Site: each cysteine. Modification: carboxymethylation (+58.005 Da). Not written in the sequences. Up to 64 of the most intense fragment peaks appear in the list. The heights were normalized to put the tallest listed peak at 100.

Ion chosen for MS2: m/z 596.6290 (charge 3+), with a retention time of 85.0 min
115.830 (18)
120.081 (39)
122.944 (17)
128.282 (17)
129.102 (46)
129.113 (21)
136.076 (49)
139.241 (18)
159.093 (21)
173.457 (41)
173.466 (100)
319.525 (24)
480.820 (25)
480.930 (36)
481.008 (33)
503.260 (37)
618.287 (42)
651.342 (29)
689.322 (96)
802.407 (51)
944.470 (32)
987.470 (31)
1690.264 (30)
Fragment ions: y4 at 503.260 | y5 +D at 618.287 | y6 +A at 689.322 | y7 +I at 802.407 | y9 +AA at 944.470 | b2-H2O²⁺ at 120.081 | imm. R at 129.113
Top hit: KQCANLQAAIADAEQR (90%)
PTMs: only the fixed ones; Molecular formula: C72H122N24O27S; Precursor error: +1.1 ppm; Share of listed intensity explained: 37%; Bonds covered: 5 of 15; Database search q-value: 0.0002; Precursor neutral mass: 1786.865 Da

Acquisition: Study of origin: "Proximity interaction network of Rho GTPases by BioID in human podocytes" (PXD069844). The material is from Homo sapiens. BioID proximity labelling in immortalized human podocytes with BirA-tagged RhoA, Rac1 and Cdc42 baits. Baits cover wild-type, nucleotide-free and constitutively active forms to map interactors of each nucleotide state. Sample conditions: material: immortalized podocytes, streptavidin pulldown. For digestion, trypsin was used. These spectra were measured on Orbitrap Fusion.